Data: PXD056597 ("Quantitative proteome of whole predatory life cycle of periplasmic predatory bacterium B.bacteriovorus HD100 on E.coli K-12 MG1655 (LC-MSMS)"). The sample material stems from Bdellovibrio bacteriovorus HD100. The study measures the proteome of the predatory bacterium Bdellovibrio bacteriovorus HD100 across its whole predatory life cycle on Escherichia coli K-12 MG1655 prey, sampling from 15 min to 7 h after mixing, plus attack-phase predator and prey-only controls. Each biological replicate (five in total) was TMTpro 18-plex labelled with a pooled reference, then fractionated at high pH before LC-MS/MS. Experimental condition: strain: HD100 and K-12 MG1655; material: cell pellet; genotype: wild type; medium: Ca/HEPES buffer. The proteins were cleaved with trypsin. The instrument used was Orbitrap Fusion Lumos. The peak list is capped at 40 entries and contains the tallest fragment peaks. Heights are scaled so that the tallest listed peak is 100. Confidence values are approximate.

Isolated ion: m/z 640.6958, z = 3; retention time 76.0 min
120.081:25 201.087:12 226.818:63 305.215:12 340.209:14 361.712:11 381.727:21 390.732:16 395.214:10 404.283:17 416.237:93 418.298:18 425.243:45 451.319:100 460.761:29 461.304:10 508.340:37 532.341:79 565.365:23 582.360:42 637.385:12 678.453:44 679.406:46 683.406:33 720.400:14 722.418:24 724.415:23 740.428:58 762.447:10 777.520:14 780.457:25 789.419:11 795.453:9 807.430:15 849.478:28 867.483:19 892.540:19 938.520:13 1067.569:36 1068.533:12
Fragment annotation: 120.081 F immonium | 201.087 int. AE | 305.215 cleaved tag | 361.712 y4-18^2 | 404.283 b1 | 451.319 y1 | 461.304 b2 | 532.341 b3 | 582.360 y2 | 679.406 b4 | 683.406 y3 | 722.418 y4-18 | 740.428 y4 | 762.447 b5-18 | 780.457 b5 | 849.478 b6-18 | 867.483 b6 | 938.520 b7 | 1067.569 b8
Likeliest peptide: (+304.21)-VGAFTSAELGTMK(+304.21) (confidence 0.99)
PTMs: a TMTpro tag on the N-terminus and a TMTpro tag on K13
Chemical formula: C73[13C]14H144N16[15N]4O25S
Theoretical neutral mass: 1919.0683 Da
Error: -1.4 ppm
Cleavages seen: 12 of 12
Species: Bdellovibrio bacteriovorus
Observed mass: 1919.066 Da
Stretches of unproven order: none
Likely interfering peptide: (+304.21)-LFIVDSM(+15.99)ASEGK(+304.21), 3+, precursor 641.02. Ions: 508.340 y2 | 565.365 b2 | 637.385 y3 | 678.453 b3 | 724.415 y4 | 777.520 b4 | 795.453 y5 | 892.540 b5